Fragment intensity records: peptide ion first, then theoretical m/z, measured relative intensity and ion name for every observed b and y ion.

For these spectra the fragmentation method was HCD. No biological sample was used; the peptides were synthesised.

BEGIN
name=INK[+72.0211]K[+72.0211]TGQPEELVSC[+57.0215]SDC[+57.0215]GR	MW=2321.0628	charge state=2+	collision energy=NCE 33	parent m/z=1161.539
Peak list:
* (175.119;25.66) y1
* (232.140;11.64) y2
* (428.250;100.00) b3
* (628.366;13.32) b4
* (914.494;21.70) b7
END

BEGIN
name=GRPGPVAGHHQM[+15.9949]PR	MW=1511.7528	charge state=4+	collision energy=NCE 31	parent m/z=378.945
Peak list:
* (156.095;7.06) b3++
* (175.119;4.93) y1
* (184.606;2.74) b4++
* (214.130;19.69) b2
* (233.132;80.47) b5++
* (272.172;10.25) y2
* (282.666;22.44) b6++
* (311.183;3.46) b3
* (317.152;3.98) y8+++
* (342.666;4.90) y5++
* (368.204;100.00) b4
* (382.526;6.92) y10+++
* (411.195;23.21) y6++
* (419.207;6.57) y3
* (439.706;18.80) y7++
* (465.257;7.68) b5
* (475.225;75.44) y8++
* (524.759;26.64) y9++
* (547.266;15.09) y4
* (564.325;8.65) b6
* (573.285;7.01) y10++
* (684.325;17.74) y5
* (821.384;4.76) y6
END

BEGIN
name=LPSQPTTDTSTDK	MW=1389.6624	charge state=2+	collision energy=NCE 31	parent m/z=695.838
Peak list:
* (147.113;9.16) y1
* (211.144;19.97) b2
* (262.140;7.06) y2
* (298.176;9.15) b3
* (363.187;8.37) y3
* (384.175;0.18) y7++
* (426.235;22.67) b4
* (434.698;1.21) y8++
* (450.219;8.64) y4
* (483.225;12.29) y9++
* (547.254;1.82) y10++
* (551.267;14.56) y5
* (624.335;1.90) b6
* (639.296;32.74) y12++
* (666.294;4.18) y6
* (725.383;0.39) b7
* (767.342;7.80) y7
* (840.410;3.65) b8
* (868.389;8.08) y8
* (941.457;0.10) b9
* (965.442;100.00) y9
* (1093.501;1.00) y10
* (1180.533;23.88) y11
* (1244.564;0.27) b12
* (1277.586;2.51) y12
END

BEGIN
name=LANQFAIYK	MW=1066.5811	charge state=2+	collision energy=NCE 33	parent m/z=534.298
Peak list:
* (147.113;35.67) y1
* (185.128;65.23) b2
* (299.171;13.17) b3
* (310.176;85.79) y2
* (385.216;1.62) y6++
* (423.260;41.38) y3
* (427.230;5.69) b4
* (442.237;3.45) y7++
* (494.297;53.66) y4
* (574.298;18.01) b5
* (641.366;68.31) y5
* (645.336;12.18) b6
* (769.424;29.57) y6
* (883.467;100.00) y7
* (954.504;74.56) y8
END

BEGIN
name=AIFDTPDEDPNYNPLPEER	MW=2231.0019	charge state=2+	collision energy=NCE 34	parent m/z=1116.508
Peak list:
* (175.119;15.01) y1
* (185.128;15.73) b2
* (304.162;15.32) y2
* (332.197;2.66) b3
* (433.204;1.93) y3
* (447.224;3.55) b4
* (530.257;67.53) y4
* (548.271;4.27) b5
* (643.341;3.33) y5
* (740.394;57.37) y6
* (854.437;26.88) y7
* (1017.500;9.46) y8
* (1131.543;3.57) y9
* (1228.596;100.00) y10
* (1343.623;10.60) y11
* (1472.665;6.00) y12
* (1587.692;4.36) y13
* (1684.745;30.44) y14
END

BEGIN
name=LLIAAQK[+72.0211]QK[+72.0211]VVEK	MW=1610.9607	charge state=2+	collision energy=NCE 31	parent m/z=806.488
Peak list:
* (147.113;20.75) y1
* (227.175;100.00) b2
* (276.155;21.23) y2
* (340.259;20.53) b3
* (375.224;26.20) y3
* (411.297;12.71) b4
* (474.292;11.04) y4
* (482.334;4.49) b5
* (565.824;5.01) y8++
* (601.343;4.20) y9++
* (610.392;1.74) b6
* (636.862;2.75) y10++
* (674.408;10.07) y5
* (693.404;4.43) y11++
* (749.946;1.63) y12++
* (802.467;24.79) y6
* (810.508;3.77) b7
* (938.567;0.68) b8
* (1002.583;20.23) y7
* (1130.642;18.49) y8
* (1138.683;3.70) b9
* (1201.679;30.52) y9
* (1237.751;0.57) b10
* (1272.716;26.51) y10
* (1385.800;6.60) y11
END

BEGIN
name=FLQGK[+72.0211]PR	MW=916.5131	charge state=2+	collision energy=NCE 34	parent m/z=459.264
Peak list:
* (175.119;23.62) y1
* (261.160;7.62) b2
* (272.172;27.29) y2
* (329.188;1.33) y5++
* (389.218;0.76) b3
* (472.288;5.08) y3
* (529.309;65.82) y4
* (657.368;100.00) y5
* (770.452;13.90) y6
END

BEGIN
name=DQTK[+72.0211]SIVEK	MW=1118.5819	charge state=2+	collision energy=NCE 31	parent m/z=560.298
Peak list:
* (147.113;47.02) y1
* (244.093;100.00) b2
* (276.155;36.38) y2
* (345.140;10.73) b3
* (375.224;37.23) y3
* (388.232;2.77) y6++
* (438.755;9.47) y7++
* (487.245;0.79) b8++
* (488.308;16.46) y4
* (545.257;3.09) b4
* (575.340;61.04) y5
* (632.289;2.06) b5
* (745.373;2.14) b6
* (775.456;36.67) y6
* (844.441;0.83) b7
* (876.504;84.67) y7
* (973.484;0.73) b8
* (1004.562;0.09) y8
END

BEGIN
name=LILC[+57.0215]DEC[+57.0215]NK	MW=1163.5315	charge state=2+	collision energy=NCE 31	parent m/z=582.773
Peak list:
* (147.113;7.90) y1
* (227.175;66.60) b2
* (261.156;8.35) y2
* (340.259;2.31) b3
* (413.147;7.34) y6++
* (421.186;16.70) y3
* (469.689;10.36) y7++
* (500.290;0.51) b4
* (526.231;0.55) y8++
* (550.229;11.58) y4
* (615.317;0.60) b5
* (665.256;27.95) y5
* (825.287;59.67) y6
* (938.371;100.00) y7
* (1051.455;10.66) y8
END

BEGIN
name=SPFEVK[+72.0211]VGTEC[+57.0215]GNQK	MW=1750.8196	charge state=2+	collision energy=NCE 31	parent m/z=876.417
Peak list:
* (147.113;8.22) y1
* (185.092;44.09) b2
* (275.171;7.81) y2
* (332.160;43.53) b3
* (389.214;8.42) y3
* (418.682;0.42) y7++
* (430.232;1.50) b7++
* (446.236;17.94) y4
* (447.193;0.12) y8++
* (461.203;100.00) b4
* (496.727;0.76) y9++
* (509.266;0.06) b9++
* (560.271;47.83) b5
* (653.803;0.63) b11++
* (710.840;0.44) y12++
* (760.388;33.50) b6
* (832.901;0.47) y14++
* (859.456;17.69) b7
* (893.378;15.05) y8
* (916.477;3.53) b8
* (992.447;1.01) y9
* (1146.568;0.15) b10
* (1192.563;0.14) y10
* (1291.631;0.20) y11
* (1363.620;0.46) b12
* (1420.674;0.17) y12
END

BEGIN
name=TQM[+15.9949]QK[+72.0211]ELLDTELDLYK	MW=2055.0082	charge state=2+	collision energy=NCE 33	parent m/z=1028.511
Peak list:
* (147.113;57.13) y1
* (230.114;85.01) b2
* (310.176;38.11) y2
* (377.149;27.64) b3
* (423.260;27.12) y3
* (505.208;22.73) b4
* (538.287;46.73) y4
* (555.290;13.40) y9++
* (651.371;21.08) y5
* (705.324;28.37) b5
* (834.366;21.68) b6
* (881.461;34.74) y7
* (996.488;90.77) y8
* (1109.573;100.00) y9
* (1222.656;73.00) y10
* (1351.699;68.41) y11
* (1551.815;38.04) y12
END

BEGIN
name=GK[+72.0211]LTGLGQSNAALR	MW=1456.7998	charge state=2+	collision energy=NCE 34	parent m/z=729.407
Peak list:
* (175.119;46.78) y1
* (258.145;91.31) b2
* (288.203;13.67) y2
* (359.240;7.09) y3
* (371.229;18.97) b3
* (430.277;4.52) y4
* (472.277;8.17) b4
* (529.298;6.49) b5
* (544.320;5.94) y5
* (631.352;27.39) y6
* (759.411;13.02) y7
* (816.432;96.19) y8
* (929.516;27.44) y9
* (986.538;83.69) y10
* (1087.585;100.00) y11
* (1200.670;47.75) y12
END